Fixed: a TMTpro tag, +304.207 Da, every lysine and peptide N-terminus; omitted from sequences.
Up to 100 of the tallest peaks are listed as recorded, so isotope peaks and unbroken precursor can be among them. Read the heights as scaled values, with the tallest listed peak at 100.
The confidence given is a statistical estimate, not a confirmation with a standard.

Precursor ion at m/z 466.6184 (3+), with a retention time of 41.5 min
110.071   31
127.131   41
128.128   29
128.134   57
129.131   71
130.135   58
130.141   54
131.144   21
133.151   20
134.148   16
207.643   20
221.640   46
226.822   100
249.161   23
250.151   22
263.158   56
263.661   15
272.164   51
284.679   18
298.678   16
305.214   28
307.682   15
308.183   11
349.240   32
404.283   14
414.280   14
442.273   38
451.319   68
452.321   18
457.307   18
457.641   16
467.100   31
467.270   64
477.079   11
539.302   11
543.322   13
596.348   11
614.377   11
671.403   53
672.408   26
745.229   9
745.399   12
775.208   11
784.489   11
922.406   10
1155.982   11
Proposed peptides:
1) HTAIGYK, 99%
Modifications: only the fixed ones
Calculated mass: 1396.8324 Da
Error: +0.7 ppm
Explained intensity: 68%
Source protein: Uncharacterized protein (Bd1244, Q6MNK5)
Position in protein: 93-99
Order not fixed by the main ion series: none
Fragment annotation:
y_1 451.319
y_2 614.377
y_3 671.403
y_4 784.489
b_1 442.273
b_1(2+) 221.640
b_2 543.322
b_2(2+) 272.164
b_3(2+) 307.682
b_2-18(2+) 263.158
b_3-18 596.348
b_3-18(2+) 298.678
a_1 414.280
immonium H 110.071
tag ion 305.214
tag reporter 127.131
tag reporter 128.128
tag reporter 128.134
tag reporter 129.131
tag reporter 130.135
tag reporter 130.141
tag reporter 131.144
tag reporter 133.151
tag reporter 134.148
b_2-18(2+) M+1 263.661
b_3(2+) M+1 308.183
y_1 M+1 452.321
y_3 M+1 672.408

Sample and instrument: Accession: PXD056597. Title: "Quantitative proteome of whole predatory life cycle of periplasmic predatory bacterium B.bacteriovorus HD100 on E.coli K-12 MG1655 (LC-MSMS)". organism=Bdellovibrio bacteriovorus HD100. Sample details: strain: HD100 and K-12 MG1655; material: cell pellet; genotype: wild type; medium: Ca/HEPES buffer. Peptides were produced with trypsin as the protease. Which instrument? Orbitrap Fusion Lumos.